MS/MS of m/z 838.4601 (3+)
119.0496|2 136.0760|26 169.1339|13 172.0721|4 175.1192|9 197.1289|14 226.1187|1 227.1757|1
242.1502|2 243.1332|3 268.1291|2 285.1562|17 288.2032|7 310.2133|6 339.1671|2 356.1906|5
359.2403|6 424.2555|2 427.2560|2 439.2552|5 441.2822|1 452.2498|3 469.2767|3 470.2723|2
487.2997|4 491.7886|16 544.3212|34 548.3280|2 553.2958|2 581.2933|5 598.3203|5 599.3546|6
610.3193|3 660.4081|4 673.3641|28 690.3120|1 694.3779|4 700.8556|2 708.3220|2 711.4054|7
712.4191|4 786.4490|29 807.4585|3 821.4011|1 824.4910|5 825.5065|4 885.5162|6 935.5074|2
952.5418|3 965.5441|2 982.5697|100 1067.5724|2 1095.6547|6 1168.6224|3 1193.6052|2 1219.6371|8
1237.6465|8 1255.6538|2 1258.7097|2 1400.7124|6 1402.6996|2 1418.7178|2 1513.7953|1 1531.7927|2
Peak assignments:
982.5697 → y9
544.3212 → y5
786.4490 → y7
673.3641 → y6
136.0760 → imm Y
285.1562 → b3
491.7886 → y9++
197.1289 → int(PV)
169.1339 → int(PV-CO)
175.1192 → y1
1237.6465 → b12-H2O
711.4054 → b7
288.2032 → y2
1095.6547 → y10
310.2133 → int(LPV)
885.5162 → y8
1400.7124 → b13-H2O
359.2403 → y3
439.2552 → int(PVLE)
356.1906 → b4
581.2933 → b6-NH3
824.4910 → b8
598.3203 → b6
487.2997 → y4
694.3779 → b7-NH3
172.0721 → b2
469.2767 → b5
952.5418 → b9
1168.6224 → b11
807.4585 → b8-NH3
452.2498 → b5-NH3
243.1332 → int(LE)
548.3280 → y10++
1067.5724 → b10
268.1291 → b3-NH3
1258.7097 → y11
339.1671 → b4-NH3
1531.7927 → b14
1418.7178 → b13
470.2723 → y4-NH3
242.1502 → int(LQ)
965.5441 → y9-NH3
1255.6538 → b12
427.2560 → int(IALE)
441.2822 → a5
1513.7953 → b14-H2O
227.1757 → int(IL)
Sequence: NGIALEILQN[Deamidated]TSYLPVLEGQALR - 90%; NGIALEILQ[Deamidated]NTSYLPVLEGQALR - 10%
The fragments leave the site open.
PTMs: deamidation on N10
Mass error: +1.9 ppm
Matched intensity: 90%
Organism: Homo sapiens
Observed mass: 2512.358 Da

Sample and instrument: The sample under study is from Homo sapiens. Proteolytic enzyme: trypsin. Fragmentation type: HCD.